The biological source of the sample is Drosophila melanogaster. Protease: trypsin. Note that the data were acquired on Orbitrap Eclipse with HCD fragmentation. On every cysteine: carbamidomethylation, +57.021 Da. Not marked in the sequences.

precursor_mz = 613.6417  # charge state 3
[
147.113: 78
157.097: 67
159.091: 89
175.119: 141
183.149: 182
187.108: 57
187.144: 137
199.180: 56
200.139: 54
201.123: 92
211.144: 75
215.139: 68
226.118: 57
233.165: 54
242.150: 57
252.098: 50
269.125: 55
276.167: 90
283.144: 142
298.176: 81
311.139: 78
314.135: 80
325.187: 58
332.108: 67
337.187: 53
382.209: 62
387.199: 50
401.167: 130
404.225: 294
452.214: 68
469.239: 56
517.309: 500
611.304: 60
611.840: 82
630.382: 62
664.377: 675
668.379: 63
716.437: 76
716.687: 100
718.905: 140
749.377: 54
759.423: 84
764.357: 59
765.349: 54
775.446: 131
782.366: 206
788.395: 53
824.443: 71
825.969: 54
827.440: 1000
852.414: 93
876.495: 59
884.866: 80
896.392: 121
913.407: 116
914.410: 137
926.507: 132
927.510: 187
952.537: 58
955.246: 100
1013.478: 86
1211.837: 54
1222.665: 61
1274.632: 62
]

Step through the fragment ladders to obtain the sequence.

Taking the precursor at m/z 613.6417 with its charge of 3+, we get a neutral mass of 1837.903 Da.

y ions: C-terminus first, starting mass water plus a proton (19.018):
y1 175.119: +156.101 = R
y2 276.167: +101.048 = T
y3 404.225: +128.058 = Q
y4 517.309: +113.084 = L/I
y5 664.377: +147.068 = F
y6 827.440: +163.063 = Y
y7 926.507: +99.067 = V
Going from the last y ion to the whole peptide (MH+): 912.40 = a gap of unknown composition

Start at 1.007 (a proton) and follow the b series from the N-terminus:
b? 269.125: +268.118 = perhaps H + M (order unknown)
b? 382.209: +113.084 = L/I
b? 469.239: +87.030 = S
b? 782.366: +313.127 = a gap of unknown composition
b? 913.407: +131.041 = M

These steps get as far as <gap 268.118>LS<gap 313.127>MVYFLQTR, leaving the gaps open. Mass does not tell L from I, so L stands for either.

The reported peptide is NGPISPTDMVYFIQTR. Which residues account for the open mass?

- NGP: calculated 268.117, observed 268.118
- PTD: calculated 313.127, observed 313.127
The peptide's calculated mass is 1837.903 Da.

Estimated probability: 0.99
Fragment matches: 175.12 -> y1, 276.17 -> y2, 404.23 -> y3, 517.31 -> y4, 664.38 -> y5, 827.44 -> y6, 926.51 -> y7, 269.13 -> b3, 382.21 -> b4, 469.24 -> b5, 782.37 -> b8, 913.41 -> b9, 387.20 -> y3-NH3, 252.10 -> b3-NH3, 452.21 -> b5-NH3, 764.36 -> b8-H2O, 183.15 -> int(PI-CO), 201.12 -> int(IS), 211.14 -> int(PI), 242.15 -> int(IQ), 283.14 -> int(YF-CO), 298.18 -> int(PIS), 311.14 -> int(YF), 314.14 -> int(PTD), 401.17 -> int(SPTD), 611.30 -> int(PISPTD)